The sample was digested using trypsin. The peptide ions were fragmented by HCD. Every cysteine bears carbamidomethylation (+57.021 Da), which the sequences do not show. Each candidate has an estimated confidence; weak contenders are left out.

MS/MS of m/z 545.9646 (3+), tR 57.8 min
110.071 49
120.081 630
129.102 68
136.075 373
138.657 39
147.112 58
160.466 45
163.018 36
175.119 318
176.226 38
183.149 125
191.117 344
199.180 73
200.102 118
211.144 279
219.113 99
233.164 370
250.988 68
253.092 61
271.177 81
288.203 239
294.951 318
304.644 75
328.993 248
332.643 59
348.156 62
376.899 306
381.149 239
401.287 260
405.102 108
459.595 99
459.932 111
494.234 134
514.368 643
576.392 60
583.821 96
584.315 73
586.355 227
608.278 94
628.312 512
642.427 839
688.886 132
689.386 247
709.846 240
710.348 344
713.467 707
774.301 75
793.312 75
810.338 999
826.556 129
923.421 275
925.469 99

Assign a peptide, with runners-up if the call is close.
N(deam)HQINSDLAQLLLR 95%

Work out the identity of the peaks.
immonium H at 110.071 | y1 at 175.119 | int(AQ) at 200.102 | b2 at 253.092 | y2-NH3 at 271.177 | y2 at 288.203 | b5++ at 304.644 | b6++ at 348.156 | b3 at 381.149 | y3 at 401.287 | b4 at 494.234 | y4 at 514.368 | b5 at 608.278 | y5 at 642.427 | y6 at 713.467 | b7-NH3 at 793.312 | b7 at 810.338 | y7 at 826.556 | b8 at 923.421